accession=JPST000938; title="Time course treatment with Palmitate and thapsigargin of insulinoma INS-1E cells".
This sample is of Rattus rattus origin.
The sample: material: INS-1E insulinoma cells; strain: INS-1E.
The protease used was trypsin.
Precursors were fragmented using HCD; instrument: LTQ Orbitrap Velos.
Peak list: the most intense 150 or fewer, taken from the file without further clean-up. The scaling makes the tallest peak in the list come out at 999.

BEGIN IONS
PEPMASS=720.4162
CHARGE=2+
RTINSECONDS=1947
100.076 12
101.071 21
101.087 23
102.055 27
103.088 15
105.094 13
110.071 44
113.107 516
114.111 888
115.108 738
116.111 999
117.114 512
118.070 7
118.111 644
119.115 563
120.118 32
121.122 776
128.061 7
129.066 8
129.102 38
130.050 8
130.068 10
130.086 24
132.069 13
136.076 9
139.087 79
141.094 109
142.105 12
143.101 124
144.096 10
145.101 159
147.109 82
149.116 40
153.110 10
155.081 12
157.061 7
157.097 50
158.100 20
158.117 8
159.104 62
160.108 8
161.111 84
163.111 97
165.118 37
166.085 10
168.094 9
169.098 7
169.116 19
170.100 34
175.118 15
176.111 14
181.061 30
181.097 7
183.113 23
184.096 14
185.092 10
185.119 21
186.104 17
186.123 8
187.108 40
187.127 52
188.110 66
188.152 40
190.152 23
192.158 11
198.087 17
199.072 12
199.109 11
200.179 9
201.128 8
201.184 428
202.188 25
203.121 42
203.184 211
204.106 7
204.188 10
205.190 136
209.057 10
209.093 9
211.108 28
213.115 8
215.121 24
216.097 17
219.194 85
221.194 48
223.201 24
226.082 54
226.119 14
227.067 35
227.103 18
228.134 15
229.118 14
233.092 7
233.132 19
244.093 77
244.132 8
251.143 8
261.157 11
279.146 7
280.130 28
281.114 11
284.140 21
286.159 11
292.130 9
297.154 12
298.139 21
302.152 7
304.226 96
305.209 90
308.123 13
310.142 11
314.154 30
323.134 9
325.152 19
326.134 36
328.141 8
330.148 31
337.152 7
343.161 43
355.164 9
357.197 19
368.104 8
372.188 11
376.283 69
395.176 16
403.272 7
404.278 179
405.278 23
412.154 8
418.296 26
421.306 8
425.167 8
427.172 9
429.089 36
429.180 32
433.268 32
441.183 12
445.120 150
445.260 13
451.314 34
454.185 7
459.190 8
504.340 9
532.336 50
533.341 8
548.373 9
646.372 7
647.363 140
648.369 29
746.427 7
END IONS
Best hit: (+304.21)-VQDVENK(+304.21)
Conf.: 90%
Modifications: an iTRAQ 8-plex tag on the N-terminus and an iTRAQ 8-plex tag on K7 | Elemental formula: C48[13C]14H106N16[15N]2O20 | Error: -4.4 ppm | Intensity explained: 61% | Bond coverage: 5 of 6 | Protein: ERO1-like protein alpha (Ero1a, Q8R4A1) | Precursor neutral mass: 1438.818 Da | Order not shown by the fragments: E5-N6
Peak labels:
451.314  y(1)
404.278  b(1)
532.336  b(2)
647.363  b(3)
746.427  b(4)
376.283  a(1)
504.340  a(2)
101.071  imm. Q
102.055  imm. E
305.209  tag ion
113.107  reporter
114.111  reporter
115.108  reporter
116.111  reporter
117.114  reporter
118.111  reporter
119.115  reporter
120.118  reporter
121.122  reporter
405.278  b(1) iso1
533.341  b(2) iso1
648.369  b(3) iso1